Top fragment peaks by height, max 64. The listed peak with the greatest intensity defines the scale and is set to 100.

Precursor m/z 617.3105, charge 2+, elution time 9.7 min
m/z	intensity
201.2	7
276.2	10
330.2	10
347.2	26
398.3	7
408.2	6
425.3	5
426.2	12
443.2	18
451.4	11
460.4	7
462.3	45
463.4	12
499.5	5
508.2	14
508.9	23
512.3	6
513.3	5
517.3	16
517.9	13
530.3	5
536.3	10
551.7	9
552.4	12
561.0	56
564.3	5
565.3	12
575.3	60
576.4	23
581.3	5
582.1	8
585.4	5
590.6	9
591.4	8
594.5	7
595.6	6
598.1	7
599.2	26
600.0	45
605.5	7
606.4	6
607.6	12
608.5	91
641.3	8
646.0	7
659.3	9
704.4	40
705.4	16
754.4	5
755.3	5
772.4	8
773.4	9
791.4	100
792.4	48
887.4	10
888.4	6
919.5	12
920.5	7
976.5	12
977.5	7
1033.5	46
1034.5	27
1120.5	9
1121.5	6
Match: LSGGQSELDATR
Posterior probability: 99%
Formula: C49H84N16O21
Precursor mass error: +5.5 ppm
Bonds covered: 10 of 11
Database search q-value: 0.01
Measured neutral mass: 1232.606 Da
Cleavage: one end was not made by the enzyme
Order not fixed by the main ion series: T11-R12
Labelled peaks: b2 at 201.2 | y2 at 276.2 | y3-17 at 330.2 | y3 at 347.2 | b5-18 at 425.3 | b5-17 at 426.2 | b5 at 443.2 | y8-18^2 at 451.4 | y8^2 at 460.4 | y4 at 462.3 | y4 13C at 463.4 | b6-18 at 512.3 | y10^2 at 517.3 | b6 at 530.3 | y11^2 at 561.0 | y5 at 575.3 | y5 13C at 576.4 | precursor-18^2 at 608.5 | b7-18 at 641.3 | b7 at 659.3 | y6 at 704.4 | y6 13C at 705.4 | b8-18 at 754.4 | b8 at 772.4 | y7-18 at 773.4 | y7 at 791.4 | y7 13C at 792.4 | b9 at 887.4 | b9 13C at 888.4 | y8 at 919.5 | y8 13C at 920.5 | y9 at 976.5 | y9 13C at 977.5 | y10 at 1033.5 | y10 13C at 1034.5 | y11 at 1120.5 | y11 13C at 1121.5

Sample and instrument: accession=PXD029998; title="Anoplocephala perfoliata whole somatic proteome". The sample: organism: Anoplocephala perfoliata; material: whole adult worms, somatic protein; extract: soluble cytosolic protein (100,000 g supernatant). The digestion used trypsin. Mass spectrometer used: Orbitrap Fusion. Expect fragment mass errors of up to 0.5 m/z.